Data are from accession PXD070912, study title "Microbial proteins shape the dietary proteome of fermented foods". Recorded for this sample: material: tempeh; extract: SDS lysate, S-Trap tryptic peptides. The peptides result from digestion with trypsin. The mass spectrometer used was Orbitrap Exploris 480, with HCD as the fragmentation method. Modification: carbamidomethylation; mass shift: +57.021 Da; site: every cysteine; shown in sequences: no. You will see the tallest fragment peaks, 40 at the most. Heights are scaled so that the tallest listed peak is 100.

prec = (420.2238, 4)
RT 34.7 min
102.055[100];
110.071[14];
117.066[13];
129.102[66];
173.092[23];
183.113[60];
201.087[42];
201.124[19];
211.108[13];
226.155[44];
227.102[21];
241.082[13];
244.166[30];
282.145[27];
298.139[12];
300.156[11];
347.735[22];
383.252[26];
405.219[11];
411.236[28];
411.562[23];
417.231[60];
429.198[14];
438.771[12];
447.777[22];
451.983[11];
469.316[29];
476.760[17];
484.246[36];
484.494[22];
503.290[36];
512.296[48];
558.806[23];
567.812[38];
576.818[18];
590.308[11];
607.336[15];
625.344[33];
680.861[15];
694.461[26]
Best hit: EVAEPEEEAPKPKPK (prob. 0.99)
Formula: C74H120N18O26
Calculated monoisotopic mass: 1676.8621 Da
Explained intensity: 73%
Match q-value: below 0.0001
Assigned peaks:
102.055[100] a1;
110.071[14] unassigned;
117.066[13] unassigned;
129.102[66] y1-H2O;
173.092[23] AE-CO internal;
183.113[60] unassigned;
201.087[42] AE internal;
201.124[19] a2;
211.108[13] b2-H2O;
226.155[44] y2-H2O;
227.102[21] EP internal;
241.082[13] unassigned;
244.166[30] y2;
282.145[27] b3-H2O;
298.139[12] AEP internal;
300.156[11] b3;
347.735[22] y6 2+;
383.252[26] y7 2+;
405.219[11] unassigned;
411.236[28] unassigned;
411.562[23] unassigned;
417.231[60] y11 3+;
429.198[14] b4;
438.771[12] y8-H2O 2+;
447.777[22] y8 2+;
451.983[11] unassigned;
469.316[29] y4;
476.760[17] unassigned;
484.246[36] unassigned;
484.494[22] unassigned;
503.290[36] y9-H2O 2+;
512.296[48] y9 2+;
558.806[23] unassigned;
567.812[38] y10-H2O 2+;
576.818[18] y10 2+;
590.308[11] unassigned;
607.336[15] unassigned;
625.344[33] y11 2+;
680.861[15] y12-H2O 2+;
694.461[26] y6